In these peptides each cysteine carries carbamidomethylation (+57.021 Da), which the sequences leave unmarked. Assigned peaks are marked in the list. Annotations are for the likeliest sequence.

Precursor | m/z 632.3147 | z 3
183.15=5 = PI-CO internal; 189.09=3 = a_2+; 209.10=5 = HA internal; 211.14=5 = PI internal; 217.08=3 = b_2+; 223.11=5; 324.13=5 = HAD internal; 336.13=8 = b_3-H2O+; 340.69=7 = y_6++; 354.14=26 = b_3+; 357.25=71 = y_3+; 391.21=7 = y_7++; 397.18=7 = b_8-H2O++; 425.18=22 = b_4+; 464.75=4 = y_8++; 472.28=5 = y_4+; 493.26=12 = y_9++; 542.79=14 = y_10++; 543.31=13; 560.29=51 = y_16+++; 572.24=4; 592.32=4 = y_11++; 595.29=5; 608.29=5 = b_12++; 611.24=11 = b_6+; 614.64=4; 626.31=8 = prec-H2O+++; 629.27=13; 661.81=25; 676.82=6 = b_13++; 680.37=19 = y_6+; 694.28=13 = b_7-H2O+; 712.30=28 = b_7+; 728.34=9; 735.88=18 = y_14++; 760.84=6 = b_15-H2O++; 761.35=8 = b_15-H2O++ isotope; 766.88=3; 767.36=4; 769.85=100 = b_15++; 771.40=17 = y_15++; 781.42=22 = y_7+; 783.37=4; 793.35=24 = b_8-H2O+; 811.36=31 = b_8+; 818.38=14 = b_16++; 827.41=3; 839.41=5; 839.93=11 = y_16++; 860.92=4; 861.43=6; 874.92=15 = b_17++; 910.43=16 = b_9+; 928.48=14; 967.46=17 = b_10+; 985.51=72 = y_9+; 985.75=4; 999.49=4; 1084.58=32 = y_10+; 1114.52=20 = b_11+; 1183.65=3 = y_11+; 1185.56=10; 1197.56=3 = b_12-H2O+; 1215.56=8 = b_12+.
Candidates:
1. SEHAGETVVGFTHADPIK (0.99)
Modifications: none | Molecular formula: C83H127N23O28 | Calculated monoisotopic mass: 1893.9221 Da | Explained intensity: 85% | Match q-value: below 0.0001 | Species: Ferrimicrobium acidiphilum | Measured neutral mass: 1893.922 Da

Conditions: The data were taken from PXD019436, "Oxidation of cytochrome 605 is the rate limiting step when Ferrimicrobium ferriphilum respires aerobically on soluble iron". Source organism: Ferrimicrobium acidiphilum DSM 19497. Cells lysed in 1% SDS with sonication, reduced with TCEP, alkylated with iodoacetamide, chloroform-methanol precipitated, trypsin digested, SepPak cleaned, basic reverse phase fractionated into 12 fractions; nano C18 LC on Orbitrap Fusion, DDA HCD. The sample: strain: DSM 19497; material: cells. Cleavage enzyme: trypsin. Tandem mass spectra were obtained on Orbitrap Fusion by means of HCD fragmentation.